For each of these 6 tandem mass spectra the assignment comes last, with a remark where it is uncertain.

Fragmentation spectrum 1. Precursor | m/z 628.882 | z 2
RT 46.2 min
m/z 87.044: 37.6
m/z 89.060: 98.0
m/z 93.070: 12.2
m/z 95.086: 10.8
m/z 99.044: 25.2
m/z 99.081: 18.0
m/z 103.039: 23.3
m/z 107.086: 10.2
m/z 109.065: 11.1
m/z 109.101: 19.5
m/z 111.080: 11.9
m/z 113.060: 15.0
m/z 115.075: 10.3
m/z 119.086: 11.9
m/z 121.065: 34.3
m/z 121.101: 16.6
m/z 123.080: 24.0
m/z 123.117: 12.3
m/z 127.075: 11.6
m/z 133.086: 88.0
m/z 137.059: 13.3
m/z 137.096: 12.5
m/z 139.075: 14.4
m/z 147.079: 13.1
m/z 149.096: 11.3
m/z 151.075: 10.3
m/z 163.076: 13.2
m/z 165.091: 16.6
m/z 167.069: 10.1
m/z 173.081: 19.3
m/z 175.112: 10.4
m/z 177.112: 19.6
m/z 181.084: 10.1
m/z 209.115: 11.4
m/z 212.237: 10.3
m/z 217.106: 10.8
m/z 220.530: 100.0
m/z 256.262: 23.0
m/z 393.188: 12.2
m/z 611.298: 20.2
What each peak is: nothing assigned
Proposed peptides: unidentified

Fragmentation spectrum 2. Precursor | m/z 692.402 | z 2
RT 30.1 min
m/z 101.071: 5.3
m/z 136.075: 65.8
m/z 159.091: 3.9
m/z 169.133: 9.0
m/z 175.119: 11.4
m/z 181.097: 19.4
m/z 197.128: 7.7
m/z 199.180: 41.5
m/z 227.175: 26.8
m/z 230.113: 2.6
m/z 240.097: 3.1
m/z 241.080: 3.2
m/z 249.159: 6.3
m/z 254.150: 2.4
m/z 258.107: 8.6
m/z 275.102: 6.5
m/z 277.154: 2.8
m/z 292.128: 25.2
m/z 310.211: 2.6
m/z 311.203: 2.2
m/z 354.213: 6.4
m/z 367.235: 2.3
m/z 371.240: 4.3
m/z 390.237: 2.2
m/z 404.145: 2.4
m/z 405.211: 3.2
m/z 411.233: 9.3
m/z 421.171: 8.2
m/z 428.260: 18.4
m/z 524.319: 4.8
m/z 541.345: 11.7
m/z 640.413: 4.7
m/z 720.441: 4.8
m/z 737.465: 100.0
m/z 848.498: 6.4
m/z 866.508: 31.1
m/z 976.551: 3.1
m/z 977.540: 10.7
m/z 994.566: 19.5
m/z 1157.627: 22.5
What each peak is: nothing assigned
Proposed peptides: none found

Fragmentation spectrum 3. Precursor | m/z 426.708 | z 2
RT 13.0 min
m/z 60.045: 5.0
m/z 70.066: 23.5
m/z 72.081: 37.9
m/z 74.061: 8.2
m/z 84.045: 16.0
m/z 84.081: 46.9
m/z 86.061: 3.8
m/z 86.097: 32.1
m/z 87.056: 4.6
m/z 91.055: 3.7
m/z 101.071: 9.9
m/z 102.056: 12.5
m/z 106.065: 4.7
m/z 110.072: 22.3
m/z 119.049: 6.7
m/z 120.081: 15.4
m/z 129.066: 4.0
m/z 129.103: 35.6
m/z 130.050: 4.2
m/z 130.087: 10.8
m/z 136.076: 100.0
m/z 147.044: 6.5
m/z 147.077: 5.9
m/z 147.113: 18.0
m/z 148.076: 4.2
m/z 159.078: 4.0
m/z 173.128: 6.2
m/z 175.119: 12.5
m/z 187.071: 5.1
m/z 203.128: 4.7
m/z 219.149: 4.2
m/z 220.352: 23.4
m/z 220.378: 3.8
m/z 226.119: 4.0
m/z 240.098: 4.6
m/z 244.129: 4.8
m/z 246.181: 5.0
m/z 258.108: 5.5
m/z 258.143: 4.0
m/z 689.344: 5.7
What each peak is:
m/z 72.08: Imm-V
m/z 84.05: Imm-E-18
m/z 84.08: Imm-K-17
m/z 101.07: Imm-Q
m/z 102.06: Imm-E
m/z 129.10: y1-18
m/z 130.09: y1-17
m/z 136.08: Imm-Y
m/z 147.11: y1
m/z 246.18: y2
m/z 689.34: y6
Proposed peptides:
* YGEEQVK - 60%

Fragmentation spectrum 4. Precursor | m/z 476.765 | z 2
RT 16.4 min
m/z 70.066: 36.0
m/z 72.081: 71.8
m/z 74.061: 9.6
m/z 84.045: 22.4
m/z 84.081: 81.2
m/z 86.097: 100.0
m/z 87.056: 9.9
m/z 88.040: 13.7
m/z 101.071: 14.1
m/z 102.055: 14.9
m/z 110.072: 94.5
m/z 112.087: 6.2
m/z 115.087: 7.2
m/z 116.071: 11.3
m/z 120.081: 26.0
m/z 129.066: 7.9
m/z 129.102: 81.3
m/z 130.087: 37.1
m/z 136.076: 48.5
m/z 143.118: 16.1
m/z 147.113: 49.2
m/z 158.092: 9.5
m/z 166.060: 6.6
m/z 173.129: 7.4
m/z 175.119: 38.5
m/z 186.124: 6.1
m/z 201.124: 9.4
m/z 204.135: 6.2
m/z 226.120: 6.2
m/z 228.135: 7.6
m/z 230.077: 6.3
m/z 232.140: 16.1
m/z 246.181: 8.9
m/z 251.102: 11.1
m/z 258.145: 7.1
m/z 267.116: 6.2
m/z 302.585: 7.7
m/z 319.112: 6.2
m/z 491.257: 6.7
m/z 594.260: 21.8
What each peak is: nothing assigned
Proposed peptides: no reliable match

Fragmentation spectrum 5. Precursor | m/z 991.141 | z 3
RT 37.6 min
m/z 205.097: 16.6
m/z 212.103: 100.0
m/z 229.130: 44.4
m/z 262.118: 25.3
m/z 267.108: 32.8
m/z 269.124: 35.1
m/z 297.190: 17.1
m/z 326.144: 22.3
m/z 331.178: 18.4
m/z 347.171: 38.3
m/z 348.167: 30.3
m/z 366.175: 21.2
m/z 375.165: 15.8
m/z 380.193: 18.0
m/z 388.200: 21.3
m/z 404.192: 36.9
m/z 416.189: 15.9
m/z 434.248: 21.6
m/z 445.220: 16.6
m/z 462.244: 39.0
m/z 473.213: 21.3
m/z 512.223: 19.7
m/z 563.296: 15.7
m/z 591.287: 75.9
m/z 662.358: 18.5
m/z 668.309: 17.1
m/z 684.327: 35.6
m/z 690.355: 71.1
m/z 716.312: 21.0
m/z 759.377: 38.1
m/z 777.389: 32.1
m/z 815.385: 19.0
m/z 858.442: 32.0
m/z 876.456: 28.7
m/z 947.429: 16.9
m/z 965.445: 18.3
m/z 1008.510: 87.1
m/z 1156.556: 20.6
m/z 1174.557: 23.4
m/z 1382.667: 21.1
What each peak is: nothing assigned
Proposed peptides: unknown

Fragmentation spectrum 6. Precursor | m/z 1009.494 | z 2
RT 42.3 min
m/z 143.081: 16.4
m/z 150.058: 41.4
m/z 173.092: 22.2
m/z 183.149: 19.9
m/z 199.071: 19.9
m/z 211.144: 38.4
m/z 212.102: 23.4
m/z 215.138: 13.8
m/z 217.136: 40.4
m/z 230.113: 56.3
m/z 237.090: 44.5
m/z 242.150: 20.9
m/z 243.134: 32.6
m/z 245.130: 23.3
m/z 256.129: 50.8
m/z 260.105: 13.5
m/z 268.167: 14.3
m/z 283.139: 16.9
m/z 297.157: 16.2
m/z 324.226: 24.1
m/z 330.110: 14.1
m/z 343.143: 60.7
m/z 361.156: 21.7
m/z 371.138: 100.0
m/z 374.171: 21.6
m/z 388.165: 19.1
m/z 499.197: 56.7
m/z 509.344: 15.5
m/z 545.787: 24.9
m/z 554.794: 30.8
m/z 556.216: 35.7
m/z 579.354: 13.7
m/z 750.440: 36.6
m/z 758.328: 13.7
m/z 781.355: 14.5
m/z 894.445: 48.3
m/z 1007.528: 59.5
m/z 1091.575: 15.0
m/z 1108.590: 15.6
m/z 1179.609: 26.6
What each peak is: nothing assigned
Proposed peptides: unknown

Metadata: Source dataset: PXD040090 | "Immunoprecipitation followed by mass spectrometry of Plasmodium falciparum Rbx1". Sample species: Plasmodium falciparum 3D7. Interaction partners of the Plasmodium falciparum RING-box protein Rbx1 were identified by Myc-Trap immunoprecipitation from parasites episomally expressing myc-tagged PfRbx1. Wild type D10 parasites processed the same way served as the control, with three experiments each. The sample: genotype: episomal PfRbx1-myc expression; treatment: Myc-Trap immunoprecipitation; extract: anti-Myc immunoprecipitate eluate. The proteins were cleaved with trypsin. For these measurements the instrument was Q Exactive HF and fragmentation was done by HCD.